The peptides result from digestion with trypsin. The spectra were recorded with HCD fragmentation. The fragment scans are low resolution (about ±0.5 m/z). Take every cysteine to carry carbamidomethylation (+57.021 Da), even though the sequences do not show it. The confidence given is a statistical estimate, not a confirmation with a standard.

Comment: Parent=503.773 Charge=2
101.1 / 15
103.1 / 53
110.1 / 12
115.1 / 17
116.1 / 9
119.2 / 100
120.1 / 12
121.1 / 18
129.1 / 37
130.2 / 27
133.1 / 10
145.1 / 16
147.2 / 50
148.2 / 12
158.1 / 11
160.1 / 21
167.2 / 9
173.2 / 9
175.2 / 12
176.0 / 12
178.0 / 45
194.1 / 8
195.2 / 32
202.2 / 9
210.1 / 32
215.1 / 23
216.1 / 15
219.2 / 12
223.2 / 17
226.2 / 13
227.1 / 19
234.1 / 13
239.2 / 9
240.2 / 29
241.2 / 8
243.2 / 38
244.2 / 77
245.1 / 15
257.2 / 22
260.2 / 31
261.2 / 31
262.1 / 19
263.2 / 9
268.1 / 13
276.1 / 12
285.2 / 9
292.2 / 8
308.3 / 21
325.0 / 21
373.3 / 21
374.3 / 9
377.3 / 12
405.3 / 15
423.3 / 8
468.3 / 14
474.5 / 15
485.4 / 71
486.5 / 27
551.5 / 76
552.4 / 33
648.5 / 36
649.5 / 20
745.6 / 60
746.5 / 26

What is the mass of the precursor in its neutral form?
Subtract 1.00728 from the m/z and multiply the result by 2: 1005.531 Da.

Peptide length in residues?
It has 9 residues.

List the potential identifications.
{"TCPPPPIPK": "very strong"}

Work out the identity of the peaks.
244.2 = y2 or b2-H2O; 551.5 = y5; 745.6 = y7; 147.2 = y1; 129.1 = y1-H2O; 648.5 = y6; 552.4 = y5 isotope; 746.5 = y7 isotope; 325.0 = y6^2+; 373.3 = y7^2+; 649.5 = y6 isotope; 262.1 = b2; 234.1 = a2